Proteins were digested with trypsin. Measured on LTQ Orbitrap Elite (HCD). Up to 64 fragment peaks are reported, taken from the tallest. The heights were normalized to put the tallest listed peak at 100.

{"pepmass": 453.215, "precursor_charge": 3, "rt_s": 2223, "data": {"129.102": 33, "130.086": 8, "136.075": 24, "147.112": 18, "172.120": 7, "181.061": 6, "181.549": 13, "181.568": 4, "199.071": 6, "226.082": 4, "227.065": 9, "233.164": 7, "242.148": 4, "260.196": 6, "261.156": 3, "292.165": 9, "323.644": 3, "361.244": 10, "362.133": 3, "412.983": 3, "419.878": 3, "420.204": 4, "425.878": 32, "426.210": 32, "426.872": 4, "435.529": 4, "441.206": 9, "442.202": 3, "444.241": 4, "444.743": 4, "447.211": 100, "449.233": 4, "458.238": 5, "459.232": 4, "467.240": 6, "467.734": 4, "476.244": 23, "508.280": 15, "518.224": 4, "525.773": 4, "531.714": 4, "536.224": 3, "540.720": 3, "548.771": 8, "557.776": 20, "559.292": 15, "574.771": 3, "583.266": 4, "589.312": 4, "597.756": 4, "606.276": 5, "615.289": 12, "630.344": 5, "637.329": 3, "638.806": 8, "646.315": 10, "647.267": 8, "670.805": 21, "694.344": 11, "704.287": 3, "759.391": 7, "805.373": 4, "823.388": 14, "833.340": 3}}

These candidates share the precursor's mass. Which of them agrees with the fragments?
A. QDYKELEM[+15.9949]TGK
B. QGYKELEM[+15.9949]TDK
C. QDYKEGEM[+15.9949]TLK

Answer: C

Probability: 0.99
Peaks accounted for:
precursor-H2O³⁺	447.21
y1-H2O	129.10
Imm-Y	136.08
y8²⁺	476.24
y9²⁺	557.78
y1	147.11
y4	508.28
y7	823.39
y10²⁺	615.29
y6	694.34
y3	361.24
b2-NH3	227.07
int. YK	292.17
y1-NH3	130.09
b5-NH3	647.27
y9-H2O²⁺	548.77
y7-CH4SO	759.39
y3-H2O²⁺	172.12
y2	260.20
y8-H2O²⁺	467.24
y6-CH4SO	630.34
b2-H2O	226.08
y9-CH4SO²⁺	525.77
y8-NH3²⁺	467.73
y7-H2O	805.37
b10-NH3²⁺	597.76
b4-NH3	518.22
b5-H2O²⁺	323.64
b9-H2O²⁺	540.72
b6-NH3	704.29